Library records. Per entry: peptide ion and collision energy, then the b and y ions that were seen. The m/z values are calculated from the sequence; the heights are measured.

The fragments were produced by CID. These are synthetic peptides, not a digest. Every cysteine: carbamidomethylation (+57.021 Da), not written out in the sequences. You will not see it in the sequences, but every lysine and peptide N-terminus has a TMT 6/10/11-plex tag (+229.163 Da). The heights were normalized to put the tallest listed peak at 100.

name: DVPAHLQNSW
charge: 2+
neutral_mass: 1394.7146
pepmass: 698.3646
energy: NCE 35
mz_array: [205.097, 292.129, 345.197, 375.211, 406.172, 431.753, 444.266, 495.782, 534.231, 541.318, 552.804, 596.320, 612.355, 647.315, 749.414, 784.374, 855.411, 862.498, 952.464, 990.557, 1051.532]
intensity_array: [1, 3, 15, 35, 4, 20, 22, 42, 9, 2, 69, 100, 31, 11, 39, 11, 1, 42, 15, 9, 6]
label: ["y1", "y2", "b1", "b5^2", "y3", "b6^2", "b2", "b7^2", "y4", "b3", "b8^2", "b9^2", "b4", "y5", "b5", "y6", "y7", "b6", "y8", "b7", "y9"]

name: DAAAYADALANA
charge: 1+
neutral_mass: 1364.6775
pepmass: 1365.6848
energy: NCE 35
mz_array: [388.219, 416.234, 459.256, 487.271, 558.308, 721.372, 792.409, 907.436, 950.458, 978.473, 1021.495, 1091.557, 1162.594, 1276.637]
intensity_array: [1, 4, 1, 13, 20, 27, 25, 100, 2, 81, 1, 90, 67, 43]
label: ["y4", "b2", "y5", "b3", "b4", "b5", "b6", "b7", "y10", "b8", "y11", "b9", "b10", "b11"]

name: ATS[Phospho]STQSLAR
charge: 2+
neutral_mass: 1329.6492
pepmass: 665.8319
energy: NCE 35
mz_array: [246.156, 301.207, 359.240, 381.709, 402.255, 446.272, 465.208, 515.732, 569.253, 574.331, 656.285, 675.378, 757.333, 762.410, 885.392, 929.409, 972.424, 1030.456, 1085.508, 1156.545]
intensity_array: [6, 19, 8, 1, 14, 27, 1, 3, 8, 18, 9, 13, 3, 100, 7, 9, 2, 6, 2, 13]
label: ["y2", "b1", "y3", "y7^2", "b2", "y4", "y8^2", "y9^2", "b3", "y5", "b4", "y6", "b5", "y7", "b6", "y8", "b7", "y9", "b8", "b9"]